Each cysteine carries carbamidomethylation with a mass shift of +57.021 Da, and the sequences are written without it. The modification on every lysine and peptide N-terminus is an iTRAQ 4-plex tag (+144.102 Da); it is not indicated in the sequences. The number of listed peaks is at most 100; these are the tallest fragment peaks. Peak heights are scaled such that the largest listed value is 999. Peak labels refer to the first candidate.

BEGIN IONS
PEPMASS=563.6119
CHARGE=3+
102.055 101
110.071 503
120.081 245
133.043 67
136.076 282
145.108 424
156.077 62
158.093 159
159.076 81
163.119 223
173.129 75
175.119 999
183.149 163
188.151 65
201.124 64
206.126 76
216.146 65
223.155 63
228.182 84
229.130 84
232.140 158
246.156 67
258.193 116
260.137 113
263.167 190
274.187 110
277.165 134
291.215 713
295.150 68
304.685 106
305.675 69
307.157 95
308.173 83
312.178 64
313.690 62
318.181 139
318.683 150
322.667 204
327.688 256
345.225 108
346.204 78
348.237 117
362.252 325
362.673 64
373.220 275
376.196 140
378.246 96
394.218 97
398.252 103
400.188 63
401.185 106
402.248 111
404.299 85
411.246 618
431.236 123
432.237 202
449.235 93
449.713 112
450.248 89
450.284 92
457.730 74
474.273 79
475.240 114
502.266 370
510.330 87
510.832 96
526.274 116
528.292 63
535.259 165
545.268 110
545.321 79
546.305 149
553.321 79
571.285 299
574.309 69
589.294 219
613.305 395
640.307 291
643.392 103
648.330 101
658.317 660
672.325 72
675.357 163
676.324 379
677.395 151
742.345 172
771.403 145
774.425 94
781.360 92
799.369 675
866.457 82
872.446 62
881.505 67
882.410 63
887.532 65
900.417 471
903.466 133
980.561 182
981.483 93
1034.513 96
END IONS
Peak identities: {"102.06": "E immonium", "110.07": "H immonium", "145.11": "whole tag", "158.09": "y(1)-NH3+", "159.08": "internal-TG", "173.13": "internal-SL-CO", "175.12": "y(1)+", "201.12": "internal-SL", "206.13": "y(3)++", "258.19": "b(1)+", "274.19": "y(2)+", "307.16": "y(5)++", "345.23": "a(2)+", "362.67": "y(6)-H2O++", "373.22": "b(2)+", "394.22": "y(3)-NH3+", "400.19": "y(7)++", "411.25": "y(3)+", "502.27": "b(3)+", "526.27": "y(4)+", "571.29": "b(4)-H2O+", "589.29": "b(4)+", "613.31": "y(5)+", "648.33": "a(5)+", "658.32": "b(5)-H2O+", "676.32": "b(5)+", "742.35": "y(6)+", "771.40": "b(6)-H2O+", "781.36": "y(7)-H2O+", "799.37": "y(7)+", "872.45": "b(7)-H2O+", "882.41": "y(8)-H2O+", "900.42": "y(8)+"}
Sequence: IDESSLTGESDHVR
Probability: 99%
PTMs: only the fixed ones; Formula: C66[13C]3H113N20[15N]O28; Precursor error: +0.2 ppm; Cleavages seen: 13 of 13; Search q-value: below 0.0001; Source protein: Calcium-transporting ATPase (Atp2b3, Q0VF55); Location: 239-252; Observed mass: 1687.814 Da; Order not fixed by the main ion series: none

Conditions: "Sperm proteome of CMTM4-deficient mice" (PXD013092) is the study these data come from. Sample species: Mus musculus. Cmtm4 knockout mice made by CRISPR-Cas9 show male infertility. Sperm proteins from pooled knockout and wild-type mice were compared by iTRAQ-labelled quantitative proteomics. The peptides result from digestion with trypsin. Source instrument: Q Exactive.